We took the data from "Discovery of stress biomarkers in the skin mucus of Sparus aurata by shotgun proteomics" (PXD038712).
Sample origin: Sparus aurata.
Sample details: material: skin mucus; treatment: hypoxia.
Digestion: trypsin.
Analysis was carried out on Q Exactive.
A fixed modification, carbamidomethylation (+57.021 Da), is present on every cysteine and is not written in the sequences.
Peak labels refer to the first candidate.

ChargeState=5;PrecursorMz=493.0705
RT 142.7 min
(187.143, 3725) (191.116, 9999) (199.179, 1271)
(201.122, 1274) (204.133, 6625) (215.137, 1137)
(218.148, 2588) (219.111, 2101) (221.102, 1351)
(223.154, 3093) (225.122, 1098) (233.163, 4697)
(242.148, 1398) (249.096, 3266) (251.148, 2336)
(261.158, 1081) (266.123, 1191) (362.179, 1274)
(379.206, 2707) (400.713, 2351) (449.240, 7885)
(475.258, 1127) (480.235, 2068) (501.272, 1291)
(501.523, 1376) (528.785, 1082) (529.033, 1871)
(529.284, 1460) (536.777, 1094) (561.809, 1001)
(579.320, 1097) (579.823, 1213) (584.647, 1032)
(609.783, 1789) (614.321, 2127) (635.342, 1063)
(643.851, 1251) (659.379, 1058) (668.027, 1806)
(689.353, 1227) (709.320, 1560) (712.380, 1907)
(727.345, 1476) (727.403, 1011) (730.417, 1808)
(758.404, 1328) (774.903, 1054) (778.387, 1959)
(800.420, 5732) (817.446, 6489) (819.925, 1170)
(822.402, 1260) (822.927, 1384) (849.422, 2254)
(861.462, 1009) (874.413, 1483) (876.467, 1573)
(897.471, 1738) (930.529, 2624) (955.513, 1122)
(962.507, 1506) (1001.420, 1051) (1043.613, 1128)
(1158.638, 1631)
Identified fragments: y2 +GK 204.133, y6 659.379, y7 +A 730.417, y8 +S 817.446, y9 +L 930.529, y10 +L 1043.613, y11 +D 1158.638, y11^2+ 579.823, y12^2+ +Q 643.851, y13^2+ +H 712.380, y13^3+ 475.258, y15^2+ +SQ 819.925, y16^2+ +L 876.467, y16^3+ 584.647, y18^3+ +HI 668.027, b2 +AF 219.111, y8-NH3 800.420, y8-NH3^2+ 400.713, y12-NH3^2+ 635.342, a2 191.116, int(LS) 201.122, int(HI-CO) 223.154, int(FL-CO) 233.163, int(LQ) 242.148, int(HI) 251.148, int(FL) 261.158, int(QH) 266.123, int(LQH) 379.206
Top candidate: AFLQHILSQHQDLLSAIRADGK (99%)
Mods: none; Precursor mass error: -3.1 ppm; Bonds covered: 13 of 21